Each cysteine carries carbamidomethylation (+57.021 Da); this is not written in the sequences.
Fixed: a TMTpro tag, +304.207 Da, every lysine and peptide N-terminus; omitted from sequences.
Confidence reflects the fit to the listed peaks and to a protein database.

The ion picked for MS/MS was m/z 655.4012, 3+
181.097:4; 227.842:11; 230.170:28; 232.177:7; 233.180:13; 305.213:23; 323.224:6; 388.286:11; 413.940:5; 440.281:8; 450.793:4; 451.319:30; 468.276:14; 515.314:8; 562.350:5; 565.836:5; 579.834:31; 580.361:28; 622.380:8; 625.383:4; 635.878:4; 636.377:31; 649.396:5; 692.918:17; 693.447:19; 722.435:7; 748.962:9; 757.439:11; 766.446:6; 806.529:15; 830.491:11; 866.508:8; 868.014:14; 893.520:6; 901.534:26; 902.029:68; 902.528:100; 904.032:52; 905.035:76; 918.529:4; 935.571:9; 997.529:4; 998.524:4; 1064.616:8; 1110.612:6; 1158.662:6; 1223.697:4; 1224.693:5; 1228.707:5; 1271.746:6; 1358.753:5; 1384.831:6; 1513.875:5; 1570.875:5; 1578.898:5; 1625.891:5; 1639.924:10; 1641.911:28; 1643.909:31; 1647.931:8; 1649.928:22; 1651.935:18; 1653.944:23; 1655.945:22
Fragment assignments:
451.319  y1
580.361  y2
693.447  y3
806.529  y4
935.571  y5
1064.616  y6
748.962  y7 2+
468.276  b1
450.793  b2 2+
515.314  b3 2+
1158.662  b4
579.834  b4 2+
1271.746  b5
636.377  b5 2+
1384.831  b6
692.918  b6 2+
1513.875  b7
757.439  b7 2+
562.350  y2-H2O
440.281  a1
649.396  p-H2O 3+
305.213  cleaved tag
Leading candidate: YKEELIEK
Assignment confidence: near certain
Close rivals: -
Elemental formula: C72[13C]21H153N13[15N]6O25
Precursor error: +0.3 ppm
Intensity explained: 30%
Backbone bonds with an ion: 7 of 7
Protein's organism: Homo sapiens
Stretches of unproven order: none

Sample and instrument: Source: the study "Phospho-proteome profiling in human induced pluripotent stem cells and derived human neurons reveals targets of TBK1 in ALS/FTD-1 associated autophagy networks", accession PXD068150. Species: Homo sapiens. Recorded for this sample: method: TMTpro 18-plex, Orbitrap HCD MS2. The enzyme used for digestion was trypsin. The fragmentation method was HCD.